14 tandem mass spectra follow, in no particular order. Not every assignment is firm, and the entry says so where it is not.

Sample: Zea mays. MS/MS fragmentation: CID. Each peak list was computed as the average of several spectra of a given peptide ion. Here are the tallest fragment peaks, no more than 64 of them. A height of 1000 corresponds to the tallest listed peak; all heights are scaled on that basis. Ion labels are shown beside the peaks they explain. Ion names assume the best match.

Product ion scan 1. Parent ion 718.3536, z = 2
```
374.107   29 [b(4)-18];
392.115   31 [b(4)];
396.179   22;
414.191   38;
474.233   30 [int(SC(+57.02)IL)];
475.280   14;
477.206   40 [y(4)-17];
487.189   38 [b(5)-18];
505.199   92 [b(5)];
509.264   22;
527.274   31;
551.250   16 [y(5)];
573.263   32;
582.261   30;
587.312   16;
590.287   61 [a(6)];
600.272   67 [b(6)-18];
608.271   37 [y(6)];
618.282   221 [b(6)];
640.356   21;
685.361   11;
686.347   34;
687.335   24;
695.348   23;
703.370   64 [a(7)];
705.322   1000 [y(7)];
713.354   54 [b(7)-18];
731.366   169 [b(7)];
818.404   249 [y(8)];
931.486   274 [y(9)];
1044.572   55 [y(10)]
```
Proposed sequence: GSSC(+57.02)ILIPGGFGDR, good, 90%

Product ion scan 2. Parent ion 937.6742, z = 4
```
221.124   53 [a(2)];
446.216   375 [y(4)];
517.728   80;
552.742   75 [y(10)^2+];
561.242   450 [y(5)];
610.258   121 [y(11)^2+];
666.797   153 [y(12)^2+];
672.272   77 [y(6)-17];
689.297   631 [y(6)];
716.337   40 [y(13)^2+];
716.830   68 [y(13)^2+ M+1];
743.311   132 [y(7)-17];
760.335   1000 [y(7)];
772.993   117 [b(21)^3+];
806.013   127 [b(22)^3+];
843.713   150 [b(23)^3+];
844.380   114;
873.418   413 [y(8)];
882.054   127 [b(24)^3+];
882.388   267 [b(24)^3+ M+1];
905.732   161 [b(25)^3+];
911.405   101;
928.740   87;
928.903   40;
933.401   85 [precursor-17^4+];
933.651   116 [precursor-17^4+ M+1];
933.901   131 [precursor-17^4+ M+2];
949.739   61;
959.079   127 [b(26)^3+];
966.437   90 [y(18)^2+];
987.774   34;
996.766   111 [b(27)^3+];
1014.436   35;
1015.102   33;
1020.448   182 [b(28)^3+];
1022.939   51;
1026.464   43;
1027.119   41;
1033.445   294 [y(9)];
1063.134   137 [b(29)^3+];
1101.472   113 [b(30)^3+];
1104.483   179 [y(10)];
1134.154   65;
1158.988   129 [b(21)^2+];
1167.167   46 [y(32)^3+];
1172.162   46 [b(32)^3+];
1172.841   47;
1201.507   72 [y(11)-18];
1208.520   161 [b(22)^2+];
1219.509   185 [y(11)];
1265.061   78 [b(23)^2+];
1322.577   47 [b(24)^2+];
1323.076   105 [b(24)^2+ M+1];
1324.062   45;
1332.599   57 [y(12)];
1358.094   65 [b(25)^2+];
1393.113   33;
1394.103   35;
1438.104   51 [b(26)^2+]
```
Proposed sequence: FTSESVNEGHPDKLC(+57.02)DQVSDAVLDAC(+57.02)LAQDPDSK, good, 90%

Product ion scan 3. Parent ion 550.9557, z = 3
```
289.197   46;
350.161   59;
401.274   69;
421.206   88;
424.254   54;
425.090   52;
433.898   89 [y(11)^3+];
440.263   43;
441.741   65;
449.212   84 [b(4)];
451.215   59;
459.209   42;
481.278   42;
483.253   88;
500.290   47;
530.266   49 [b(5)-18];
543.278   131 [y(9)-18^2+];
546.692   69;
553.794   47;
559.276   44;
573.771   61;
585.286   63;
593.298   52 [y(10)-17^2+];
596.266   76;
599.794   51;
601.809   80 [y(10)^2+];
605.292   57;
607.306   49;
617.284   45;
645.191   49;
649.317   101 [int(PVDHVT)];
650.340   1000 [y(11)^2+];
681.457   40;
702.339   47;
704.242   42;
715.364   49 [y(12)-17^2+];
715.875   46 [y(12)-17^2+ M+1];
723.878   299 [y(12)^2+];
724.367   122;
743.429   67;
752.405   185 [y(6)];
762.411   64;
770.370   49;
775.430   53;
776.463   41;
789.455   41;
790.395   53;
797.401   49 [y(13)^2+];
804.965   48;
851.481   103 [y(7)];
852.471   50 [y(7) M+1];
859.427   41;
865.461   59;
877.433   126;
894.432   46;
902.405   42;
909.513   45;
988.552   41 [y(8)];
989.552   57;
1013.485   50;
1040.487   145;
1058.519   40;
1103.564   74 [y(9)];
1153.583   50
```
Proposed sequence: GFFPVDHVTLDYLK, firm, 99%

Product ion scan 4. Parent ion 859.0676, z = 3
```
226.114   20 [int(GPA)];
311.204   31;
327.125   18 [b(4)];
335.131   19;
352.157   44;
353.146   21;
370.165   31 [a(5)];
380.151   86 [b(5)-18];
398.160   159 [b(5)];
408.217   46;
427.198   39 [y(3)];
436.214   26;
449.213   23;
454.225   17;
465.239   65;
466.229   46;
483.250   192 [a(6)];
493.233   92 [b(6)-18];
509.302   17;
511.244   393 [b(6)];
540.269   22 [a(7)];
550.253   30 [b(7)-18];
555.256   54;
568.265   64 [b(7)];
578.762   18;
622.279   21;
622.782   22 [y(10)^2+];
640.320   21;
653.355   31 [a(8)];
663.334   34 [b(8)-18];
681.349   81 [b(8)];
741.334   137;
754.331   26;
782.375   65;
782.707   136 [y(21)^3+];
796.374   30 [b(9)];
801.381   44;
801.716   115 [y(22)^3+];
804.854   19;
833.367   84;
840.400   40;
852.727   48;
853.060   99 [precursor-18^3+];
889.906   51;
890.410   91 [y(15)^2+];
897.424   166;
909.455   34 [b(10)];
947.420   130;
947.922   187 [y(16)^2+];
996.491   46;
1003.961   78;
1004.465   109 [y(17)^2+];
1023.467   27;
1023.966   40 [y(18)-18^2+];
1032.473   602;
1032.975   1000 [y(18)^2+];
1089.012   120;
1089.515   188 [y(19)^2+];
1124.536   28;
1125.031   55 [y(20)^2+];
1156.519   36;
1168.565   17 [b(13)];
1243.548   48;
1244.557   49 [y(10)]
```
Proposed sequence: GDGPAIGIDLGTTYSC(+57.02)VGVWQ(+0.98)HDR, good, 90%

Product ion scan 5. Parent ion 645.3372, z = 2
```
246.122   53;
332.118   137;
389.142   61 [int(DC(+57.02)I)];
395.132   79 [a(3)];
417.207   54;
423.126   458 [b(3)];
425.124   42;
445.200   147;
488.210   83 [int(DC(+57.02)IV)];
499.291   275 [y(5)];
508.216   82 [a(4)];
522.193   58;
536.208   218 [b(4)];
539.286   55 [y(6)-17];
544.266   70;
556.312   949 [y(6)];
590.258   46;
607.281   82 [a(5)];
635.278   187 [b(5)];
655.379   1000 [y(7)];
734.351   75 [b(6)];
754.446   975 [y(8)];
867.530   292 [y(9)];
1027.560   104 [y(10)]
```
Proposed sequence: FDC(+57.02)IVVGPGLGR, firm, 99%

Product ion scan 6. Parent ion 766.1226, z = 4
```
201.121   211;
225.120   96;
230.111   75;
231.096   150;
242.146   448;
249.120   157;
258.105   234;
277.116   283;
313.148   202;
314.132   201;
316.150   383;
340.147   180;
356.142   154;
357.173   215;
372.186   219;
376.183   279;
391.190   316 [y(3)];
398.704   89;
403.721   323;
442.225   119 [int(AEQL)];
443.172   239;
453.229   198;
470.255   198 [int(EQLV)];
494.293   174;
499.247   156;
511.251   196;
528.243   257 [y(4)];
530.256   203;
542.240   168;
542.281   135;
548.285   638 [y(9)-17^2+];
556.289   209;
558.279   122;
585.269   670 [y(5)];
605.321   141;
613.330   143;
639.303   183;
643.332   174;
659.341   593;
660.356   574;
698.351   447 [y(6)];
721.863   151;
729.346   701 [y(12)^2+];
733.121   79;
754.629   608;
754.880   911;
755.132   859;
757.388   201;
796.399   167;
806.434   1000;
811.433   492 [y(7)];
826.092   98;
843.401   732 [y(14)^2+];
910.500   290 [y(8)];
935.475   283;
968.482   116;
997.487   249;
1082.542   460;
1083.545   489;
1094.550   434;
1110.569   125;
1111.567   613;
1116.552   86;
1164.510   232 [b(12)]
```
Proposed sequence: GGAYTGEISAEQLVDIGC(+57.02)QW(+15.99)VILGHSER, good, 90%

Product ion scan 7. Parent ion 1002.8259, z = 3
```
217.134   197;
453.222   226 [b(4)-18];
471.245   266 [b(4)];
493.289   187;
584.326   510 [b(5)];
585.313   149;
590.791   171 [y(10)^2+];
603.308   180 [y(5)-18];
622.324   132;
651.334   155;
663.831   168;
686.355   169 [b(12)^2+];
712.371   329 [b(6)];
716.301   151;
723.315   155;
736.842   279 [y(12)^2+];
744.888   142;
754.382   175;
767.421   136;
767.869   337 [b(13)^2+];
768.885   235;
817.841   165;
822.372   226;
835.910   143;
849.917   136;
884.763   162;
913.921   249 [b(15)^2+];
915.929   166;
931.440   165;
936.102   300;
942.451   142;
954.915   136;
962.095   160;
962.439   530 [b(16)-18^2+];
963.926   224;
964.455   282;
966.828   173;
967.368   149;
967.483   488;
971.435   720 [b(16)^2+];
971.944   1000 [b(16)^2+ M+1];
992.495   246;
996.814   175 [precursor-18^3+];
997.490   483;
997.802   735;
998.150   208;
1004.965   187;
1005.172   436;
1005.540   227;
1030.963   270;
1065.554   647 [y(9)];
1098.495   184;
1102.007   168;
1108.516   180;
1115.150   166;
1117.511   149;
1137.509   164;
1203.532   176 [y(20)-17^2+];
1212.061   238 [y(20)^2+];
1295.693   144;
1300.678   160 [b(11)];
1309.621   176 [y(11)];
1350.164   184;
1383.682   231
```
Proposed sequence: ELDILQTVHHNAYYEDPYALEFGIR, good, 90%

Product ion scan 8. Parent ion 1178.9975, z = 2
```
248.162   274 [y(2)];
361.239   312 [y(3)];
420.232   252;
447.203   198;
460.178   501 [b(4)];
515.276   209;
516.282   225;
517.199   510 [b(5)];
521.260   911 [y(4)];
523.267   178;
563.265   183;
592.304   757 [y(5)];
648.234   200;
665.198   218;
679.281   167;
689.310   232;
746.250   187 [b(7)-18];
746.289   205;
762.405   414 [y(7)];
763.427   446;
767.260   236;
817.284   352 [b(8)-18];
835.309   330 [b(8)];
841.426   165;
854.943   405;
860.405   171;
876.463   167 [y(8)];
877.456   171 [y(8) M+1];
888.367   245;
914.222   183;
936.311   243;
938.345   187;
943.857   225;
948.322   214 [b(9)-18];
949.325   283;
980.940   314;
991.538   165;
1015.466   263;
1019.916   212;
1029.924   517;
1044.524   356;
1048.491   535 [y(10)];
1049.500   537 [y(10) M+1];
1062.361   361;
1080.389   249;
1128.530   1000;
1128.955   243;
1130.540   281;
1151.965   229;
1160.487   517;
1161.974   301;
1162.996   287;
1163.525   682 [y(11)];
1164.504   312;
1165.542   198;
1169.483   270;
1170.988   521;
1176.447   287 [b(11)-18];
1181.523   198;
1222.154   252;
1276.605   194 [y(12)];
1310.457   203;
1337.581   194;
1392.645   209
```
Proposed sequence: EGIC(+57.02)GSC(+57.02)AMN(+0.98)IDGDNGLAC(+57.02)LTK, tentative, 60% / EGIC(+57.02)GSC(+57.02)AMNIDGDN(+0.98)GLAC(+57.02)LTK, tentative, 40%
The peaks do not settle the modification site.

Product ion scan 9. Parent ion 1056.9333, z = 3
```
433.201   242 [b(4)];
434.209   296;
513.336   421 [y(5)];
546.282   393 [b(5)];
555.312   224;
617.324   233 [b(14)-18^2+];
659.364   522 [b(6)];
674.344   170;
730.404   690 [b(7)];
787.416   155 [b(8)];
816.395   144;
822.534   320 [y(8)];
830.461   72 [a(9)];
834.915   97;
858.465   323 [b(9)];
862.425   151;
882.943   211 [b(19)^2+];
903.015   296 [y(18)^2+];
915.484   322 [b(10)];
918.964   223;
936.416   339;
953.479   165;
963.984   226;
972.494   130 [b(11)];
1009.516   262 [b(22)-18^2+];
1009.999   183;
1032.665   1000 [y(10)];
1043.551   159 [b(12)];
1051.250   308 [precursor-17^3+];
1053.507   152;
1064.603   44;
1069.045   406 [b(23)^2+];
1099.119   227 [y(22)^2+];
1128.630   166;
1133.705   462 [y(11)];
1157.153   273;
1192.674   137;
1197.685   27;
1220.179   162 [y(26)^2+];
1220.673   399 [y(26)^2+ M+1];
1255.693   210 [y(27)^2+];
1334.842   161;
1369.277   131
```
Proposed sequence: GFEVIIAGAGGAAHLPGM(+15.99)VASLTPLPVIGVPIK, good, 90%

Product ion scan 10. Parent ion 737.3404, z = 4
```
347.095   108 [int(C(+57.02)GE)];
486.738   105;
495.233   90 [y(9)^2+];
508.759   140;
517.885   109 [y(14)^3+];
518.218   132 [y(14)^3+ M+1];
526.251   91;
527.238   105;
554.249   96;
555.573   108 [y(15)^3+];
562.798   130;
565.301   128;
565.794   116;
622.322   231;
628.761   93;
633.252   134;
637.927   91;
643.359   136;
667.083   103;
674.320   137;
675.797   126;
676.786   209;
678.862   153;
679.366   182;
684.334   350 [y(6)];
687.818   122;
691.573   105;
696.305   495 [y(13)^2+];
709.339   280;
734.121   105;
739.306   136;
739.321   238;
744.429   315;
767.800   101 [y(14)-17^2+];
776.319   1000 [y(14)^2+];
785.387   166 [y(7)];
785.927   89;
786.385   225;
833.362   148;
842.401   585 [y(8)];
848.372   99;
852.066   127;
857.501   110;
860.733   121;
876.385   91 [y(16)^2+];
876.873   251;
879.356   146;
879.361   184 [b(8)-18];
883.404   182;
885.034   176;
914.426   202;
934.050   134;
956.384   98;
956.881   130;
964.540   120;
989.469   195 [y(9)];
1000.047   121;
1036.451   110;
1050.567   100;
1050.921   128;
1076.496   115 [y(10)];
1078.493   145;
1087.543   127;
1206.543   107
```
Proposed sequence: FFGN(+0.98)LMDAGKLSIC(+57.02)GEESFGTGSDHIR, good, 90%

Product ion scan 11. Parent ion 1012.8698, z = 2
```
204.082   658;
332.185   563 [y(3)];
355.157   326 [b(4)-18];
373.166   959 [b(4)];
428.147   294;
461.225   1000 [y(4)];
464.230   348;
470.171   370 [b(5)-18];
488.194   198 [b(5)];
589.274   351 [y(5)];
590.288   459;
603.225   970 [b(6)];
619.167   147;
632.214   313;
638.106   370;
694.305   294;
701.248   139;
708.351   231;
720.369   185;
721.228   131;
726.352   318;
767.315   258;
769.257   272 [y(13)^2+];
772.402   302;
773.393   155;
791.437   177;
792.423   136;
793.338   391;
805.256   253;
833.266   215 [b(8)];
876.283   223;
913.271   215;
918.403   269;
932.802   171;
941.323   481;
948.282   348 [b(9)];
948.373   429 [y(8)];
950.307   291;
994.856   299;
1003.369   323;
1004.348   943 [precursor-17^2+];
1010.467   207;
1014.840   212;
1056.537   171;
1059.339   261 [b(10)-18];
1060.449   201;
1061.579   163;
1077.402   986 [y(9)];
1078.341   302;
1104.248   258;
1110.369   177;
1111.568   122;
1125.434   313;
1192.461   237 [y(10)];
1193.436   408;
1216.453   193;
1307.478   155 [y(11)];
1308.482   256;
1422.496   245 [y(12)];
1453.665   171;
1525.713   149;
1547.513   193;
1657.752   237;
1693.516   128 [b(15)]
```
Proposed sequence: GSLDDDDDDEDDEQEANK, firm, 99%

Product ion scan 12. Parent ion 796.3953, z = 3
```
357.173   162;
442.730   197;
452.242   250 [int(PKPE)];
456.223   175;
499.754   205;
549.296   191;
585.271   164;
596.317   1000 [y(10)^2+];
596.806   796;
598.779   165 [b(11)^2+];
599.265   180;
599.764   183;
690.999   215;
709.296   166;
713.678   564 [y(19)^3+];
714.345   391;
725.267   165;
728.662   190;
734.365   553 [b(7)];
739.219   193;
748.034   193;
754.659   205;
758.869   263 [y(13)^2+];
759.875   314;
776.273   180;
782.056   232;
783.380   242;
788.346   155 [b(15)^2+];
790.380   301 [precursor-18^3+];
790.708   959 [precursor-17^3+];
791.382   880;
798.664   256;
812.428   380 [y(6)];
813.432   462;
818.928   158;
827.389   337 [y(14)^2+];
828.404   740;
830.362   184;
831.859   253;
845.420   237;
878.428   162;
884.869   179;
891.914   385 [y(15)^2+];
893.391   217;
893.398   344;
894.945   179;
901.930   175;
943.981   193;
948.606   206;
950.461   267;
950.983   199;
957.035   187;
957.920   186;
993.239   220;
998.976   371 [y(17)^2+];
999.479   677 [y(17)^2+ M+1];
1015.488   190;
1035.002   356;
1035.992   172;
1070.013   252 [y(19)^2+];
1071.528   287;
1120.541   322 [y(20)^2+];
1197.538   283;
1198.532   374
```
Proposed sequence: FTAATLEHGMHPPNAPKPEWR, good, 90%

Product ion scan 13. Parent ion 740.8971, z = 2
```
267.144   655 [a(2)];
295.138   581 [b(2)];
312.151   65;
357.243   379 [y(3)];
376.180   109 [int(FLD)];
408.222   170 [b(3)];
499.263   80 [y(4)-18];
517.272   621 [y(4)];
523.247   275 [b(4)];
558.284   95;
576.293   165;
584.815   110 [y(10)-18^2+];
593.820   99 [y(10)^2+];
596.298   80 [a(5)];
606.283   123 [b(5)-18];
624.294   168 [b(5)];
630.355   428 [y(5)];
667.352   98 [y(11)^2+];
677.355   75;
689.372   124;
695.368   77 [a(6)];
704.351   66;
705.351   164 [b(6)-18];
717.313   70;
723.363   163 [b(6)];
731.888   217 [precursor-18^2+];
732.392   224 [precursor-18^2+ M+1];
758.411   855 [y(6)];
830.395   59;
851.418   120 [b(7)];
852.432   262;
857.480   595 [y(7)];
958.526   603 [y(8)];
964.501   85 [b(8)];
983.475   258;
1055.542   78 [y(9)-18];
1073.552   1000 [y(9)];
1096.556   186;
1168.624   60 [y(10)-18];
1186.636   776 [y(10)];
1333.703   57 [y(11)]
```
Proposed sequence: FFLDTVQIC(+57.02)PLK, firm, 99%

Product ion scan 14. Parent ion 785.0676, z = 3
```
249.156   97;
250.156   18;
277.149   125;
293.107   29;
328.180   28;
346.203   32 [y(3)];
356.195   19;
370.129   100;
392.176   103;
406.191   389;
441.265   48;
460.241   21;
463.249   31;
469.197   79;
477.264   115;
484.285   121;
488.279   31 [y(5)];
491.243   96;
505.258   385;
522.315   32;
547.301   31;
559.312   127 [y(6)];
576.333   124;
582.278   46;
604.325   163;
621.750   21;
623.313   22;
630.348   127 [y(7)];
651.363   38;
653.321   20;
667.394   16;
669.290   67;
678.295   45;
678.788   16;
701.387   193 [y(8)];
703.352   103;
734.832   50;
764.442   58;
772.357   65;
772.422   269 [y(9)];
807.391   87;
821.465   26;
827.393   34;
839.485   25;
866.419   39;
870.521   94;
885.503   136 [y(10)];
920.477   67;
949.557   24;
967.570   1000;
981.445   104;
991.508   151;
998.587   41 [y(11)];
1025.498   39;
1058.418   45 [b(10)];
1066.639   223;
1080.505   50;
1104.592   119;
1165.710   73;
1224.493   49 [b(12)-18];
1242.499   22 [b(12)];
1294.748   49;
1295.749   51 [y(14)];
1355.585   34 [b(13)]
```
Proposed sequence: ELLGADDNDDPSLLIAAAAAAAQK, good, 90%